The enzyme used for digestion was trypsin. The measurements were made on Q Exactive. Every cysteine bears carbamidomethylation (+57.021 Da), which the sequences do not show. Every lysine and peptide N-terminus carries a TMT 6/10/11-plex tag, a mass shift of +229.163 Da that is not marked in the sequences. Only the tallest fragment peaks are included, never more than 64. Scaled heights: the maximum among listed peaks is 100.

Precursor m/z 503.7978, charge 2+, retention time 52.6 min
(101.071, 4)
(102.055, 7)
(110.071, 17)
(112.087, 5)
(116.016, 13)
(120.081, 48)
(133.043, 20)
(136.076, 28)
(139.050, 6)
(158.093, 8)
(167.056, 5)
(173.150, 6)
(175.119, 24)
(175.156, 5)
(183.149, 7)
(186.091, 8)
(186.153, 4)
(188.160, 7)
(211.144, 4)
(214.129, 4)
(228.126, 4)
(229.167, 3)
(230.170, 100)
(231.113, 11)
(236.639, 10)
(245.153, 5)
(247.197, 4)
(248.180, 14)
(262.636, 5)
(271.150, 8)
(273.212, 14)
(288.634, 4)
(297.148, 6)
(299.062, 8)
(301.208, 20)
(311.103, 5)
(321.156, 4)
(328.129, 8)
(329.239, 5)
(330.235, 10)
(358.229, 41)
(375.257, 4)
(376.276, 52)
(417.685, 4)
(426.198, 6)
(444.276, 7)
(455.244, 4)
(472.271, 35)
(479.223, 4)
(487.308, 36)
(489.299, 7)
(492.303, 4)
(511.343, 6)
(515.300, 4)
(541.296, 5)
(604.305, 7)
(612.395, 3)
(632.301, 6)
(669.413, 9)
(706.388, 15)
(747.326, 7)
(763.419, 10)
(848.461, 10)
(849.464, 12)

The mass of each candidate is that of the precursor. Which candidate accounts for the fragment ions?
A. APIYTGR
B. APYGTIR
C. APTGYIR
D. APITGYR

Option D. Matched b and y ions by option: 4 for A, 3 for B, 3 for C and 6 for D.

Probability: 0.95
What each peak is: [(230.170, "tag ion"), (136.076, "imm Y"), (175.119, "y1"), (301.208, "b1"), (706.388, "y6"), (273.212, "a1"), (669.413, "b5"), (158.093, "y1-17"), (511.343, "b3"), (112.087, "imm R-17"), (321.156, "y2-17"), (479.223, "y4-17"), (612.395, "b4")]